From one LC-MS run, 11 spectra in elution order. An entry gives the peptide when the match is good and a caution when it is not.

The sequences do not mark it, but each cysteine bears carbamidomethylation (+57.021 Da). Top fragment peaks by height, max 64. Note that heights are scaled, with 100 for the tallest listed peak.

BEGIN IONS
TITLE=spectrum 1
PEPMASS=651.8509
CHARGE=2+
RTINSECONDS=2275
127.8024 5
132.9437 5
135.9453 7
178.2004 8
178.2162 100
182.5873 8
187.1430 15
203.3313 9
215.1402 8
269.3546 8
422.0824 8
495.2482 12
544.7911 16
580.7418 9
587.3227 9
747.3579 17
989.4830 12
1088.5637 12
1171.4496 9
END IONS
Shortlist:
1. TIVK(+114.04)CAVNQR | 0.90
Modifications: a diglycine remnant of ubiquitin on K4 | Cleavages seen: 4 of 9 | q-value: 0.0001
Fragment assignments: 747.36 -> y6, 544.79 -> y8^2, 187.14 -> a2, 495.25 -> y7^2, 1088.56 -> y8, 989.48 -> y7, 587.32 -> y5, 215.14 -> b2

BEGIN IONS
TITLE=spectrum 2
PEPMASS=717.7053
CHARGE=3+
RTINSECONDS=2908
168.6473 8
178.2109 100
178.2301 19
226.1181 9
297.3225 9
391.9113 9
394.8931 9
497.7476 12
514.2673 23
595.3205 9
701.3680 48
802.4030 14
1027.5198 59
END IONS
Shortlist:
1. QQQQK(+114.04)QQLPQTPPSCLK | 0.60
Fragment assignments: 1027.52 -> y9, 701.37 -> y6, 514.27 -> y9^2, 802.40 -> y7, 497.75 -> b7-NH3^2, 226.12 -> int PQ

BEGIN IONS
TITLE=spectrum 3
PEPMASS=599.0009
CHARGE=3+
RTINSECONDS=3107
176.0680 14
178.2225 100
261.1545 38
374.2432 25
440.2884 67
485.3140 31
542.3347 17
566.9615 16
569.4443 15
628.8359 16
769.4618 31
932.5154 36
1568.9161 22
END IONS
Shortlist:
1. LGHGLLSGQYSK(+114.04)PPVK | 0.60
Fragment assignments: 440.29 -> y4, 932.52 -> y7, 769.46 -> y6

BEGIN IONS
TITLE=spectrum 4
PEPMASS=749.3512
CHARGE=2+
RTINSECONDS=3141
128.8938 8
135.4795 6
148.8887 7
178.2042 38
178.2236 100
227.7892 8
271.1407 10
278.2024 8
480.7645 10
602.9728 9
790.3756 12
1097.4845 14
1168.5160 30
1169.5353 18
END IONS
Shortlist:
1. SK(+114.04)ACFGAENLMR | 0.90
Modifications: a diglycine remnant of ubiquitin on K2 | Cleavages seen: 3 of 11 | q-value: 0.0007
Fragment assignments: 1168.52 -> y10, 1097.48 -> y9, 790.38 -> y7

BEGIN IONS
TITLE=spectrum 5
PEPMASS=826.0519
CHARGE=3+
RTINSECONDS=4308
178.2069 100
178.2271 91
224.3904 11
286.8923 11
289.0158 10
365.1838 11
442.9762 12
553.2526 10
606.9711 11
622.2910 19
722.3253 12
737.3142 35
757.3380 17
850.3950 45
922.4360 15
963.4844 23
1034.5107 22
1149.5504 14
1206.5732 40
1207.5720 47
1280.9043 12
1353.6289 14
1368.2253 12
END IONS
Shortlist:
1. HGK(+114.04)ELGGESNFGDALLDAGESMK | 0.90
Modifications: a diglycine remnant of ubiquitin on K3 | Cleavages seen: 10 of 22 | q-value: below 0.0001
Fragment assignments: 1207.57 -> y12 M+1, 850.40 -> y8, 1206.57 -> y12, 737.31 -> y7, 963.48 -> y9, 1034.51 -> y10, 622.29 -> y6, 757.34 -> b14^2, 922.44 -> b8, 1149.55 -> y11, 1353.63 -> y13, 365.18 -> y3, 553.25 -> b10-H2O^2

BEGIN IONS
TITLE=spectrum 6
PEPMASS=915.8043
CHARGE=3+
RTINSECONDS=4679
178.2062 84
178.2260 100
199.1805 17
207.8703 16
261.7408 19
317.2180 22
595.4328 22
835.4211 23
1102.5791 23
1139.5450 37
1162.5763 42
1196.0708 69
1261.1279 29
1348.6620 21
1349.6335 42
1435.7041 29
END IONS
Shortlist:
1. LLKPECVLDK(+114.04)SWCQEELSVAVK | 0.45
2. LLK(+114.04)PECVLDKSWCQEELSVAVK | 0.10
Fragment assignments for the first candidate: 1196.07 -> y19^2, 1162.58 -> y10, 1435.70 -> y12, 317.22 -> y3, 1348.66 -> y11, 199.18 -> a2

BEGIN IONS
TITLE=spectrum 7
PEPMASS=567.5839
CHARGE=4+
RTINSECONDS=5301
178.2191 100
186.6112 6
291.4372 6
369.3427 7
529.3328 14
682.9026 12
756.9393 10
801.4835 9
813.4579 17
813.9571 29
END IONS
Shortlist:
1. KLLSSLGGFK(+114.04)LAHGLLEELK | 0.55
Fragment assignments: 813.96 -> y14^2 M+1, 813.46 -> y14^2, 529.33 -> b5, 682.90 -> y11^2, 801.48 -> y7, 186.61 -> y3-NH3^2

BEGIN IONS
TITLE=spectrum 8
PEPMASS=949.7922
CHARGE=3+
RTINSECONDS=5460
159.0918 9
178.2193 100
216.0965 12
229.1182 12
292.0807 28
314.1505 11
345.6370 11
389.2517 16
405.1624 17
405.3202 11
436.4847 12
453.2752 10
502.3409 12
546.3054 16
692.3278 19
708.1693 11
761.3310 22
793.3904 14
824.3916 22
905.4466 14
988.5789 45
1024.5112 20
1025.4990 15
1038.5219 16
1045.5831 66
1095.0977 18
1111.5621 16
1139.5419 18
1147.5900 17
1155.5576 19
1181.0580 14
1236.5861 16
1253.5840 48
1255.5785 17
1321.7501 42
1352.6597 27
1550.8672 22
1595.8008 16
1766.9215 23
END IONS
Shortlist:
1. SQSFK(+114.04)GGNYAVELVNDSLYDWNVK | 0.90
Modifications: a diglycine remnant of ubiquitin on K5 | Cleavages seen: 8 of 23 | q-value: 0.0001
Fragment assignments: 1253.58 -> b11, 1352.66 -> y11, 824.39 -> y6, 1024.51 -> y8, 692.33 -> b5, 1139.54 -> y9, 1236.59 -> b11-NH3, 546.31 -> y4, 216.10 -> b2, 159.09 -> Imm-W

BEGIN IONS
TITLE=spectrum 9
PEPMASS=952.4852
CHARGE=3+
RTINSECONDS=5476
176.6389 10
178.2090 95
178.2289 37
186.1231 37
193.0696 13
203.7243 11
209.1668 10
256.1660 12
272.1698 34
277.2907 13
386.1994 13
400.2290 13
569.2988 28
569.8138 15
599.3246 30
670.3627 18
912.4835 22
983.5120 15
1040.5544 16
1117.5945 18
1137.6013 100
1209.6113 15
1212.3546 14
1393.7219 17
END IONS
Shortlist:
1. NVFDFLNEK(+114.04)LQGQAPGALEAGAAPAGR | 0.90
Modifications: a diglycine remnant of ubiquitin on K9 | Cleavages seen: 8 of 26 | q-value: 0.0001
Fragment assignments: 1137.60 -> y13, 186.12 -> a2, 599.32 -> y7, 569.30 -> y13^2, 912.48 -> y10, 670.36 -> y8, 1393.72 -> y16, 1040.55 -> y12, 983.51 -> y11, 400.23 -> y4

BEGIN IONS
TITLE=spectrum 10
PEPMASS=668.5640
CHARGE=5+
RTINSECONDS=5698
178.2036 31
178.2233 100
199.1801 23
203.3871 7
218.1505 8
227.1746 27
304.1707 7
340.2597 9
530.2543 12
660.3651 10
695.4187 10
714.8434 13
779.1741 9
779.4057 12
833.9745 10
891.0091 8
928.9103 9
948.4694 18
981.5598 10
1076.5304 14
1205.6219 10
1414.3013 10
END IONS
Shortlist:
1. LLLLLQDKDKEVEELLQEIQCEK(+114.04)AQAK | 0.60
Fragment assignments: 227.17 -> b2, 199.18 -> a2, 948.47 -> y7, 1076.53 -> y8, 714.84 -> y11-H2O^2, 530.25 -> y8-NH3^2, 833.97 -> b14^2, 340.26 -> b3, 218.15 -> y2

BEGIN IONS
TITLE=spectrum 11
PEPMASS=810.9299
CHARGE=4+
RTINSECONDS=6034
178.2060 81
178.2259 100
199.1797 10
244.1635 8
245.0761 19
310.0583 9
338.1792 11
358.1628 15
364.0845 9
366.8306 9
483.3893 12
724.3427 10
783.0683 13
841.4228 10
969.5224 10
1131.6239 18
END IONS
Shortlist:
1. DELILEGNDIELVSNSAALIQQATTVK(+114.04)NK | 0.50
2. DELILEGNDIELVSNSAALIQQATTVKNK(+114.04) | 0.10
Fragment assignments for the first candidate: 245.08 -> b2, 1131.62 -> y9, 358.16 -> b3

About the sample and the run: The sample was sourced from Homo sapiens. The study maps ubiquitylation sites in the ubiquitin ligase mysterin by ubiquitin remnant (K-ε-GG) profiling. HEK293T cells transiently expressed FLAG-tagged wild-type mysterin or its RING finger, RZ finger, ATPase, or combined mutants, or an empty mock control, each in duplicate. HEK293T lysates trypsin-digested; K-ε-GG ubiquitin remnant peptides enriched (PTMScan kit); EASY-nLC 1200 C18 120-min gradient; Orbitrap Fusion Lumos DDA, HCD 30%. The sample: strain: HEK293T; material: cells; genotype: mysterin RING finger mutant (H4014N) overexpression; extract: K-ε-GG ubiquitin remnant peptide enrichment. Protease for the digest: trypsin. The instrument was Orbitrap Fusion Lumos, and the fragmentation method was HCD.